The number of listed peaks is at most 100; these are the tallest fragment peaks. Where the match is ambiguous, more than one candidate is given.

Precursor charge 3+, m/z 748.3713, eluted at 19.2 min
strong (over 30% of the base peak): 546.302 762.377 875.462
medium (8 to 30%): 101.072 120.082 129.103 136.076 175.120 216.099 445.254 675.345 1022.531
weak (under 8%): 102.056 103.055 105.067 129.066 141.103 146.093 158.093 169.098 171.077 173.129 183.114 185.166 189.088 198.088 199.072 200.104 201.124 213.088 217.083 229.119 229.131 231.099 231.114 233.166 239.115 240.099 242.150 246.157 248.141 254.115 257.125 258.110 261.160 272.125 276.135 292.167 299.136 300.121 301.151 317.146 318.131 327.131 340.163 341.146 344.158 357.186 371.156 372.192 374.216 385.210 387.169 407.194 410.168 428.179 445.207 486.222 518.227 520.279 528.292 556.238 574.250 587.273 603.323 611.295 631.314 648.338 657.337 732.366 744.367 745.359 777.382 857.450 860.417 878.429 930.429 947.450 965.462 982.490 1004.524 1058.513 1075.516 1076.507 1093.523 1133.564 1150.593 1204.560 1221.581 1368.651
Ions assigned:
y1 +R 175.12
y2 +A 246.16
y3 +Q 374.22
y4 +A 445.25
y5 +T 546.30
y6 +E 675.35
y7 +S 762.38
y8 +L 875.46
y9 +F 1022.53
y10 +Q 1150.59
b2 +YK 292.17
b3 +D 407.19
b4 +L 520.28
b5 +Q 648.34
b6 +E 777.38
b7 +T 878.43
b8 +S 965.46
b9 +Q 1093.52
b10 +Q 1221.58
b10 2+ 611.30
b11 +F 1368.65
y1-NH3 158.09
y2-NH3 229.13
y3-NH3 357.19
y5-H2O 528.29
y6-H2O 657.34
y7-H2O 744.37
y8-H2O 857.45
y9-H2O 1004.52
y10-NH3 1133.56
b5-NH3 631.31
b7-H2O 860.42
b8-H2O 947.45
b9-H2O 1075.52
b10-NH3 1204.56
b12-H2O 2+ 732.37
TS-H2O internal 171.08
LS-CO internal 173.13
LS-H2O internal 183.11
TS internal 189.09
SQ-H2O internal 198.09
SE-H2O internal 199.07
AQ internal 200.10
LS internal 201.12
ET-H2O internal 213.09
SQ internal 216.10
SE internal 217.08
DL internal 229.12
ET internal 231.10
FL-CO internal 233.17
QE-H2O internal 240.10
LQ internal 242.15
QF-CO internal 248.14
QQ internal 257.13
QE internal 258.11
FL internal 261.16
QF internal 276.14
TSQ-H2O internal 299.14
ETS-H2O internal 300.12
TAQ internal 301.15
TSQ internal 317.15
ETS internal 318.13
SQQ internal 344.16
TAQA internal 372.19
TSQQ internal 445.21
DLQE internal 486.22
immonium Q 101.07
immonium E 102.06
immonium F 120.08
immonium Y 136.08
Sequence: YKDLQETSQQFLSETAQAR (0.95)
Modified residues: none
Elemental formula: C96H151N27O35
Precursor error: +2.4 ppm
Share of listed intensity explained: 87%
Bonds covered: 17 of 18
Source protein: Gas vesicle protein GvpC (gvpC, A0ACC7S114)
Position in protein: 52-70
Neutral mass: 2242.092 Da
Peptide ends: one end was not made by the enzyme

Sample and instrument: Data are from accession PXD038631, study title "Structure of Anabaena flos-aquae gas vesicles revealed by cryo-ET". The origin of the sample is Dolichospermum flos-aquae 04-10. Purified native gas vesicles in HEPES cross-linked with BS3 or DSSO, quenched with Tris, S-Trap trypsin digestion; nanoLC C18 Aurora column, 43 min gradient, positive mode DDA top-12 on Q Exactive HF. Experimental condition: material: purified gas vesicles; treatment: cross-linker DSSO. enzyme=trypsin. Setup: Q Exactive HF, HCD.